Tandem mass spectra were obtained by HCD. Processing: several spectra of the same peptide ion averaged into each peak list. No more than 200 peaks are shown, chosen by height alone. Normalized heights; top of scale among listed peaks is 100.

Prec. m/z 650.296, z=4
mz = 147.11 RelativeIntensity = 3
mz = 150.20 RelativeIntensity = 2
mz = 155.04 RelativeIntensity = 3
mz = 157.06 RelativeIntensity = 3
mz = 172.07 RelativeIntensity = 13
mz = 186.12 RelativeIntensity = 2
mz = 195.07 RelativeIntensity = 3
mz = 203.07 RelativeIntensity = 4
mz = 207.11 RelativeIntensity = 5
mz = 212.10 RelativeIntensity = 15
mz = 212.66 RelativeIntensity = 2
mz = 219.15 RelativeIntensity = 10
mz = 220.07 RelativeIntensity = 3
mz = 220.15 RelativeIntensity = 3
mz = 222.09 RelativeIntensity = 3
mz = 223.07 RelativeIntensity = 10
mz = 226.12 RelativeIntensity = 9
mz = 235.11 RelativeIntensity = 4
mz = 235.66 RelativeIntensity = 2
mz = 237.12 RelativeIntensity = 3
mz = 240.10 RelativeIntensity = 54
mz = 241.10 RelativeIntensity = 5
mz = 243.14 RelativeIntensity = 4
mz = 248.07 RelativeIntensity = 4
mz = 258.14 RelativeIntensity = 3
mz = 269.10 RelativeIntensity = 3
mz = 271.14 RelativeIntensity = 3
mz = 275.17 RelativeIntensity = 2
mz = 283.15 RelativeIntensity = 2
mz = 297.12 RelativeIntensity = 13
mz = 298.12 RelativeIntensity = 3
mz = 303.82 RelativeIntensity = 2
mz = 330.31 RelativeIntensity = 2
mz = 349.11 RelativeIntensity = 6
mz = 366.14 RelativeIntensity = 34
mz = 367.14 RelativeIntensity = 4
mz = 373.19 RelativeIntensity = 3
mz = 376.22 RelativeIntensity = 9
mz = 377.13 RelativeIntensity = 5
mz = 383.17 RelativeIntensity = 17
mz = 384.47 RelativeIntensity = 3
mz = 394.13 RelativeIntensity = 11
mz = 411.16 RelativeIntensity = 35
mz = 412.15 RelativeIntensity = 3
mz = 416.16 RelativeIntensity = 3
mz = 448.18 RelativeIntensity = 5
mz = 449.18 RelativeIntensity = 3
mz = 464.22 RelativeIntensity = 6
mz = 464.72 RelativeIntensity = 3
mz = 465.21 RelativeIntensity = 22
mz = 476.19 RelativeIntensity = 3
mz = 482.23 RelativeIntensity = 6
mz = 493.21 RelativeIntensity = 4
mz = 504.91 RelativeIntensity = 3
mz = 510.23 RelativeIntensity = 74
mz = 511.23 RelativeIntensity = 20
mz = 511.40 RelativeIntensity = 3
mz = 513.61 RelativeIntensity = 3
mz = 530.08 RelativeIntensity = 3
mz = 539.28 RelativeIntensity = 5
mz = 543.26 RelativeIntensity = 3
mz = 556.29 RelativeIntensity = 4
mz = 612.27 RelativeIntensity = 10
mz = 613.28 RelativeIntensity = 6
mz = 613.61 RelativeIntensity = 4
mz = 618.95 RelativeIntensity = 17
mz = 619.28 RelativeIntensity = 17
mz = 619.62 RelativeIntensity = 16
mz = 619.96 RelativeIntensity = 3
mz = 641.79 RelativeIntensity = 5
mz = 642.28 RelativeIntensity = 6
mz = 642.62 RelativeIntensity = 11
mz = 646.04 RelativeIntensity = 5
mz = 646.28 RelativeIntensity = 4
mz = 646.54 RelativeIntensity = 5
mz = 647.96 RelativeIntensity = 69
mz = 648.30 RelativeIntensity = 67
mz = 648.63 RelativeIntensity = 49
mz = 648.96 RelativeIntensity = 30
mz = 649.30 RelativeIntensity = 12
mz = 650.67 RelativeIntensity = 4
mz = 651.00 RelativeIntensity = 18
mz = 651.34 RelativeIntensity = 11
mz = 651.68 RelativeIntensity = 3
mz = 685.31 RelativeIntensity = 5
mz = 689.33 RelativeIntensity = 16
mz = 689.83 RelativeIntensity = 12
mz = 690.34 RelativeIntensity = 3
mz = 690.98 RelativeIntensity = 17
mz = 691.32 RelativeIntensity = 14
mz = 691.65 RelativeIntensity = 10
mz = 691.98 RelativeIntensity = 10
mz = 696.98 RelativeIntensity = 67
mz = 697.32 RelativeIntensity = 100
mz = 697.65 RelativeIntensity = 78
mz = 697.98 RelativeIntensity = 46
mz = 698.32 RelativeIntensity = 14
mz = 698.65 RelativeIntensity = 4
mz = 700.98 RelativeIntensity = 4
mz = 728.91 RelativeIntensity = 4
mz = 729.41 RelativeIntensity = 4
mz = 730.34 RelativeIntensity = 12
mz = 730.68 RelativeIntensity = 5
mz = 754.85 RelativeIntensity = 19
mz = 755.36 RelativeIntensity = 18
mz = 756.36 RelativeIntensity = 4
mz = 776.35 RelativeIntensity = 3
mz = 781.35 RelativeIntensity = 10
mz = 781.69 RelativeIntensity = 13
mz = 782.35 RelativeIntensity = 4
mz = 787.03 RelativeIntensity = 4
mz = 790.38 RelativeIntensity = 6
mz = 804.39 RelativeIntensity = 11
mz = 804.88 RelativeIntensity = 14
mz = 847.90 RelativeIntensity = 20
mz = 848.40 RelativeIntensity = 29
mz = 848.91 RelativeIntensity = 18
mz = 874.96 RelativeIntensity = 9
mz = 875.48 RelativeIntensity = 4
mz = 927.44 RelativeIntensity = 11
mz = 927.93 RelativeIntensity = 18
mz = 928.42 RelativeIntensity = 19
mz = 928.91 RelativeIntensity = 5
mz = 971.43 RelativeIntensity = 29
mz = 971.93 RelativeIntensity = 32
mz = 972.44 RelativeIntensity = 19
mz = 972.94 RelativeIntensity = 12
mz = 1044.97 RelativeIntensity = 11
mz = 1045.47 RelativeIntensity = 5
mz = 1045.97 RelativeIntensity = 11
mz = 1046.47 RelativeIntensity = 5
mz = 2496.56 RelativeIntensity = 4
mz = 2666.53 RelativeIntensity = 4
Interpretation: Q(pyro)QGNVFSC(cam)SVMHEALHNHYTQK
Probability: 99%
Mods: cyclisation to pyroglutamate on Q1 and carbamidomethylation on C8
Calculated mass: 2597.1540 Da
Matched intensity: 76%
Ion assignments:
147.11 y1
172.07 int GN
207.11 int FS-CO
212.10 a2
220.07 int SC(cam)-CO
222.09 b2-H2O
223.07 b2-NH3
226.12 y5+++
235.11 int FS
240.10 b2
241.10 b2 M+1
248.07 int SC(cam)
258.14 y2-NH3
269.10 int MH
271.14 int GNV
275.17 y2
297.12 b3
298.12 b3 M+1
376.22 y3
383.17 a4
394.13 b4-NH3
411.16 b4
464.22 y7++
464.72 y7++ M+1
482.23 a5
510.23 b5
511.23 b5 M+1
539.28 y4
556.29 y9++
618.95 y15+++
619.28 y15+++ M+1
619.62 y15+++ M+2
619.96 y15+++ M+3
646.04 prec-NH3++++
646.28 prec-NH3++++ M+1
646.54 prec-NH3++++ M+2
647.96 y16+++
648.30 y16+++ M+1
648.63 y16+++ M+2
648.96 y16+++ M+3
689.33 y11++
689.83 y11++ M+1
690.34 y11++ M+2
696.98 y17+++
697.32 y17+++ M+1
697.65 y17+++ M+2
697.98 y17+++ M+3
754.85 y12++
755.36 y12++ M+1
787.03 y20+++
790.38 y6
804.39 y13++
804.88 y13++ M+1
847.90 y14++
848.40 y14++ M+1
848.91 y14++ M+2
927.44 y7
927.93 y15++
928.42 y15++ M+1
928.91 y15++ M+2
971.43 y16++
971.93 y16++ M+1
972.44 y16++ M+2
972.94 y16++ M+3
1044.97 y17++
1045.47 y17++ M+1
1045.97 y17++ M+2
1046.47 y17++ M+3